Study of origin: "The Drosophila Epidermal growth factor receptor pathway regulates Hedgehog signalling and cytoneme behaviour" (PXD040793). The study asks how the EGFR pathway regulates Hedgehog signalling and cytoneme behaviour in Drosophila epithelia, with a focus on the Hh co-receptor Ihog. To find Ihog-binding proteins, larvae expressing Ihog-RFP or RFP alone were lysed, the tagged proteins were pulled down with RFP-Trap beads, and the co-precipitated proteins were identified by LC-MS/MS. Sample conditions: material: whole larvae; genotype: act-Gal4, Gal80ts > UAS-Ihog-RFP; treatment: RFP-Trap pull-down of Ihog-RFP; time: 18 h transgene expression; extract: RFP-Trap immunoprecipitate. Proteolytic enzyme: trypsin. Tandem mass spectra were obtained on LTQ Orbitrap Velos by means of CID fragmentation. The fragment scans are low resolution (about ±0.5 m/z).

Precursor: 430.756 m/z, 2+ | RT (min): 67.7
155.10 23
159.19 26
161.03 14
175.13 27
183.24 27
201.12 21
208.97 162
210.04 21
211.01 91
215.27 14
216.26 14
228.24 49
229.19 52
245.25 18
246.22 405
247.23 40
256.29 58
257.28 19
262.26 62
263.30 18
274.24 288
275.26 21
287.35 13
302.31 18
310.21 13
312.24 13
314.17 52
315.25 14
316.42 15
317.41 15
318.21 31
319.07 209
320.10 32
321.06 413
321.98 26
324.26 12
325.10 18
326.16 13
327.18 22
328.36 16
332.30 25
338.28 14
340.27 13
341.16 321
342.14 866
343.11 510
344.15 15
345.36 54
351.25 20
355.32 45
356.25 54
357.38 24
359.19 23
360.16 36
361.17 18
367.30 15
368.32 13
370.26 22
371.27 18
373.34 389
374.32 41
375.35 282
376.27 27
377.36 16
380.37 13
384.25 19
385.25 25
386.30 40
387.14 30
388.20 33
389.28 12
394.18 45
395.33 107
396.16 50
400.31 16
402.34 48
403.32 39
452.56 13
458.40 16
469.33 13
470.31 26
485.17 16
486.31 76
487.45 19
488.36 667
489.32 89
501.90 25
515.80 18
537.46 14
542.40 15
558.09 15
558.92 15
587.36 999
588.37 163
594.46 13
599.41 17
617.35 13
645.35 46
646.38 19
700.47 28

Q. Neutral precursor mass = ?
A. Neutral mass: 859.497 Da; formula: (m/z − 1.00728) × 2.

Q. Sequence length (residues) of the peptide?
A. 7 amino acid residues.

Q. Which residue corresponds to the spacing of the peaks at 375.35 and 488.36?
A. Peak-to-peak difference 113.01; matches leucine or isoleucine (L/I), residue mass 113.08.

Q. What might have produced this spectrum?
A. {"C(cam)LVLISR": "99%"}

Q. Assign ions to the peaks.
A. y1 (175.13) | a2 (246.22) | b2-H2O (256.29) | y2 (262.26) | b2 (274.24) | a3 (345.36) | b3-H2O (355.32) | b3 (373.34) | b3 isotope (374.32) | y3 (375.35) | y3 isotope (376.27) | y4-H2O (470.31) | b4 (486.31) | b4 isotope (487.45) | y4 (488.36) | y4 isotope (489.32) | y5 (587.36) | y5 isotope (588.37) | y6 (700.47)